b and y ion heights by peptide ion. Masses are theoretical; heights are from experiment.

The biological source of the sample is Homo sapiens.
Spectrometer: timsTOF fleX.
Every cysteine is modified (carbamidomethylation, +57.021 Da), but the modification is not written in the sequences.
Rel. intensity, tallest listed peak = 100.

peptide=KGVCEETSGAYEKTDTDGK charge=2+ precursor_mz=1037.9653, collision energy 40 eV
(420.209, 28) [y4]
(636.284, 100) [y6]
(703.308, 34) [b6]
(764.378, 85) [y7]
(804.356, 17) [b7]
(893.421, 36) [y8]
(948.409, 8) [b9]
(1019.446, 45) [b10]
(1056.484, 16) [y9]
(1271.575, 21) [y12]
(1439.647, 8) [b13]
(1655.722, 55) [b15]

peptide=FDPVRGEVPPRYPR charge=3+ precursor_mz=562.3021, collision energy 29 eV
(263.103, 63) [b2]
(393.224, 50) [y6^2]
(435.235, 33) [y3]
(442.759, 76) [y7^2]
(450.732, 100) [b8^2]
(499.259, 56) [b9^2]
(535.791, 52) [y9^2]
(615.325, 28) [b5]
(672.346, 48) [b6]
(688.389, 21) [y5]
(711.902, 43) [y12^2]
(755.894, 51) [b13^2]
(769.415, 69) [y13^2]
(785.442, 43) [y6]
(801.389, 56) [b7]
(884.510, 18) [y7]
(900.457, 40) [b8]

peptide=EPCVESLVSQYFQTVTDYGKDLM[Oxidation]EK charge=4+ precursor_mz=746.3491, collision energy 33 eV
(423.191, 46) [y3]
(486.202, 47) [b4]
(500.244, 49) [y8^2]
(536.275, 43) [y4]
(557.758, 56) [y9^2]
(608.282, 43) [y10^2]
(615.244, 31) [b5]
(657.816, 31) [y11^2]
(702.276, 50) [b6]
(708.340, 45) [y12^2]
(772.369, 100) [y13^2]
(779.397, 39) [y6]
(815.360, 59) [b7]
(836.418, 26) [y7]
(845.903, 95) [y14^2]
(914.429, 40) [b8]
(927.435, 96) [y15^2]
(991.464, 33) [y16^2]
(999.482, 34) [y8]
(1001.461, 30) [b9]
(1034.980, 49) [y17^2]
(1084.514, 14) [y18^2]
(1114.509, 23) [y9]
(1129.519, 21) [b10]

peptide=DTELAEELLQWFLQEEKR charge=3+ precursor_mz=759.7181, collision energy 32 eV
(217.082, 16) [b2]
(303.214, 12) [y2]
(346.124, 48) [b3]
(432.257, 11) [y3]
(459.209, 29) [b4]
(475.259, 15) [y7^2]
(530.246, 49) [b5]
(561.299, 21) [y4]
(568.298, 15) [y8^2]
(632.328, 32) [y9^2]
(659.288, 15) [b6]
(688.870, 32) [y10^2]
(689.358, 5) [y5]
(745.412, 38) [y11^2]
(788.331, 28) [b7]
(802.442, 13) [y6]
(809.933, 20) [y12^2]
(874.454, 58) [y13^2]
(901.415, 11) [b8]
(909.973, 100) [y14^2]
(949.510, 13) [y7]
(966.515, 68) [y15^2]
(1014.499, 7) [b9]
(1031.036, 49) [y16^2]
(1081.560, 16) [y17^2]
(1135.589, 11) [y8]
(1142.558, 6) [b10]
(1263.648, 7) [y9]
(1328.637, 12) [b11]